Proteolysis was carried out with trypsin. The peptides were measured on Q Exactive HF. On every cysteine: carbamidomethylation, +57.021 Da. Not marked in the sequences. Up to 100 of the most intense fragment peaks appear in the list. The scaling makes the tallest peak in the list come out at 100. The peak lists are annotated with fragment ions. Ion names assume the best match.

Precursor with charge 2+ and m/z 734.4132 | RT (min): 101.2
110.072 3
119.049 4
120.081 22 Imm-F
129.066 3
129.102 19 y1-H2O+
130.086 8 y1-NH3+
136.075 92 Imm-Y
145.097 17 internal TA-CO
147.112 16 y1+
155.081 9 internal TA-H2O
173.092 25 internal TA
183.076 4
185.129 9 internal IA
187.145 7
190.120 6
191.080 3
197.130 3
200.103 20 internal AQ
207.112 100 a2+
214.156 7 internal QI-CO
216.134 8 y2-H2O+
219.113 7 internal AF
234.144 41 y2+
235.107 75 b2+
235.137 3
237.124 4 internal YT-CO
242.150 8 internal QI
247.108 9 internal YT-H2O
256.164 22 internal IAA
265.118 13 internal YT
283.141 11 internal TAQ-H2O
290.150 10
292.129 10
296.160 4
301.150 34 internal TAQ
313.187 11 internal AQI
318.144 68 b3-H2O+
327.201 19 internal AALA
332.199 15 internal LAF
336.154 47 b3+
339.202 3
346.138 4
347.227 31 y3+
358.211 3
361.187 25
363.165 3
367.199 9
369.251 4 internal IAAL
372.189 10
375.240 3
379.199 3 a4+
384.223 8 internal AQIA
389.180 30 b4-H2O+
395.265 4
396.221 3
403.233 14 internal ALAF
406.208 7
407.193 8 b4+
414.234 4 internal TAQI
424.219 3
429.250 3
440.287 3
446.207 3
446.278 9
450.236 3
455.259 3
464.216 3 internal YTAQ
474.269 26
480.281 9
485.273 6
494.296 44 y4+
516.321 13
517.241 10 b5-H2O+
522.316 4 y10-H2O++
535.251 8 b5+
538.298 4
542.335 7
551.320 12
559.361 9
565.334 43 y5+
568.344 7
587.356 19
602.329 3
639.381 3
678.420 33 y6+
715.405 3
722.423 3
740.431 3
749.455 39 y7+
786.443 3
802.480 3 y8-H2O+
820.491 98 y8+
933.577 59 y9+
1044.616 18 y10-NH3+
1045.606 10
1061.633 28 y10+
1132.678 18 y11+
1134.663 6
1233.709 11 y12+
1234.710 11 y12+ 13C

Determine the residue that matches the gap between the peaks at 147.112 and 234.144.
The separation is 87.032, consistent with serine (S) at residue mass 87.032.

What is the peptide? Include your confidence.
AYTAQIAALAFLSK
ID confidence: confident
Other candidates: none close

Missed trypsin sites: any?
Zero missed sites.

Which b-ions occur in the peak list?
b2, b3, b4 and b5.

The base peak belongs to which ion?
Assignment for m/z 207.112: a2+, i.e. the first 2 residues (AY), charge 1+, minus CO.